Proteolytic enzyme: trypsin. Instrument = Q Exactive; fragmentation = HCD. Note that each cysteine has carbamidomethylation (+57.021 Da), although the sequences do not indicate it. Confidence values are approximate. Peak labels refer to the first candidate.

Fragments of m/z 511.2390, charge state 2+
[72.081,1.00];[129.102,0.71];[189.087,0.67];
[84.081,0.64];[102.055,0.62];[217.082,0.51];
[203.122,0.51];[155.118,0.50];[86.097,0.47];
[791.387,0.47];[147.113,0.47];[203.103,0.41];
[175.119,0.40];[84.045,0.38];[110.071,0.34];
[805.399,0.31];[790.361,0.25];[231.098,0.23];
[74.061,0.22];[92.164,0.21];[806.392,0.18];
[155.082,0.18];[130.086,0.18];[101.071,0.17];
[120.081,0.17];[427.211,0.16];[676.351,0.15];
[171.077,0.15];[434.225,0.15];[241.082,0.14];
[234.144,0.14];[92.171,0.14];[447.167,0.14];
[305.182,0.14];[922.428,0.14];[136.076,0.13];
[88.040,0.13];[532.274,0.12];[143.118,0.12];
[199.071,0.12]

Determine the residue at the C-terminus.
That is lysine (K).

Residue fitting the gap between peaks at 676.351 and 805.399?
That is a gap of 129.048, so it matches glutamate (E) (residue mass 129.043).

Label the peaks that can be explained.
y1-H2O+ 129.102 | a2+ 189.087 | imm K-NH3 84.081 | imm E 102.055 | b2+ 217.082 | imm L/I 86.097 | y1+ 147.113 | imm E-H2O 84.045 | y7+ 805.399 | y1-NH3+ 130.086 | y6+ 676.351 | y4+ 434.225 | y2+ 234.144 | y3+ 305.182 | b2-H2O+ 199.071

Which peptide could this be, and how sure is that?
SEEELEASK
P(correct): 0.99